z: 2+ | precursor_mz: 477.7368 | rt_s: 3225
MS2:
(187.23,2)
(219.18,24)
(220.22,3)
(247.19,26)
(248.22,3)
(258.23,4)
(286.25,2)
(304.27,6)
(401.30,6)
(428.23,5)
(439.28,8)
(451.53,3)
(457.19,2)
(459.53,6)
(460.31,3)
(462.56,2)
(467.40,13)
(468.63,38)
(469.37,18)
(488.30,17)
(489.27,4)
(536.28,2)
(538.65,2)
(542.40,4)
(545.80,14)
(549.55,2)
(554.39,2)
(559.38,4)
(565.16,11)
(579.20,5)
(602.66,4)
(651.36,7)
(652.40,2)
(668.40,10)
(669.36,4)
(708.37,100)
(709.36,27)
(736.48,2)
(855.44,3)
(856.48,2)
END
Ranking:
* VFGYSPER, 0.99
PTMs: none
Molecular formula: C44H63N11O13
Error: -1.7 ppm
Explained intensity: 68%
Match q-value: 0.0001
Peak annotations: 708.37: y6 | 468.63: precursor-H2O 2+ | 709.36: y6 isotope | 247.19: b2 | 219.18: a2 | 488.30: y4 | 467.40: b4 | 439.28: a4 | 401.30: y3 | 428.23: y7 2+ | 489.27: y4 isotope | 855.44: y7 | 536.28: b5-H2O | 554.39: b5

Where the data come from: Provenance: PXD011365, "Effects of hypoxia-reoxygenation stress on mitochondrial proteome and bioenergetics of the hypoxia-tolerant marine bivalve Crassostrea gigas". The sample originates from Magallana gigas. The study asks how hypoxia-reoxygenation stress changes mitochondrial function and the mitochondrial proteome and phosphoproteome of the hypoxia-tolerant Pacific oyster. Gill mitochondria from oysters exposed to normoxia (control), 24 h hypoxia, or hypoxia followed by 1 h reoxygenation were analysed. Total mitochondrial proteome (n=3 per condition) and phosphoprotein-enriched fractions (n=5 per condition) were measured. Gill mitochondria isolated; total proteins separated by 1D PAGE and in-gel trypsin digested (LTQ Orbitrap Classic), or phosphoproteins enriched with Pro-Q Diamond, short 1D PAGE cleanup, in-gel digestion, StageTips; C18 nanoLC, data-dependent CID MS/MS on LTQ Orbitrap Velos. Sample details: material: gill mitochondria; extract: phosphoprotein-enriched mitochondrial proteins. Cleavage enzyme: trypsin. Fragmentation = CID. Fragment tolerance: 0.5 m/z.